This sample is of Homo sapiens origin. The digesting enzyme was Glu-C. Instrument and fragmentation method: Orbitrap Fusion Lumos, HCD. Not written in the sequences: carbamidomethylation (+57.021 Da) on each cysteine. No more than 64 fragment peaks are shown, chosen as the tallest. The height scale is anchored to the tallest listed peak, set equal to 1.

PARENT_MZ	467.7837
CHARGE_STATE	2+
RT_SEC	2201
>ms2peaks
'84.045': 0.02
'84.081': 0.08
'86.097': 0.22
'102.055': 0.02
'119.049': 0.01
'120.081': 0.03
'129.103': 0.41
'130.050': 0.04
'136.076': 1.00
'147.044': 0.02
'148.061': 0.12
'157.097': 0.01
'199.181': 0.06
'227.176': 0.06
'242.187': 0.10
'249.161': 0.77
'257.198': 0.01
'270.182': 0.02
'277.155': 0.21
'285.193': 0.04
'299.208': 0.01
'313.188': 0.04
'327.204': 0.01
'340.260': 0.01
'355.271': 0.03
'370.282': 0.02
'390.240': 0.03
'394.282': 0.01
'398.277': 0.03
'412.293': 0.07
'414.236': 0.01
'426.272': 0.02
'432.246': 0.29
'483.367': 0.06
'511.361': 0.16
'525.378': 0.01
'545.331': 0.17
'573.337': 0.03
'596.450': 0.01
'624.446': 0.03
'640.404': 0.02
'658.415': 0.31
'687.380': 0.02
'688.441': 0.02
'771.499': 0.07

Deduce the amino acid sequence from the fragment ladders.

Converting the precursor at m/z 467.7837 (2+) to neutral mass gives 933.553 Da.

y ions, from the C-terminus, starting at water plus a proton (19.018):
y1 148.061: +129.043 = E
y? 432.246: +284.185 = possibly K + R
y? 545.331: +113.085 = L/I
y? 658.415: +113.084 = L/I
y? 771.499: +113.084 = L/I
Subtract the last y ion from the whole peptide (MH+): 163.06 = Y

b series (read from the N-terminus; start 1.007, a proton):
b2 277.155: +276.148 = possibly L/I + Y
b3 390.240: +113.085 = L/I
b? 688.441: +298.201 = a stretch that the mass alone does not identify
MH+ less water exceeds the last b ion by 228.11, corresponding to possibly D + L/I, or E + V, or M + P

From b 688.441, y 432.246 and the neutral mass: 185.12 = possibly G + K
From b 688.441, y 148.061 and the neutral mass: 99.07 = V

That gives YLLL[185.12]VE; these steps do not settle the rest. Leu and Ile weigh the same, so both are written L.

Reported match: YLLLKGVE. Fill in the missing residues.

KG weighs 185.116, for the gap of 185.12.
The whole peptide comes to 933.554 Da, against 933.553 measured.

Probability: 99%
Marked peaks: 148.061 y1, 432.246 y4, 545.331 y5, 658.415 y6, 771.499 y7, 277.155 b2, 390.240 b3, 688.441 b6, 130.050 y1-H2O, 414.236 y4-H2O, 640.404 y6-H2O, 249.161 a2, 129.103 internal-GV-CO, 157.097 internal-GV, 199.181 internal-LL-CO, 227.176 internal-LL, 242.187 internal-LK, 285.193 internal-KGV, 299.208 internal-LKG, 340.260 internal-LLL, 355.271 internal-LLK, 398.277 internal-LKGV, 412.293 internal-LLKG, 84.045 immonium E-H2O, 84.081 immonium K-NH3, 86.097 immonium L/I, 102.055 immonium E, 136.076 immonium Y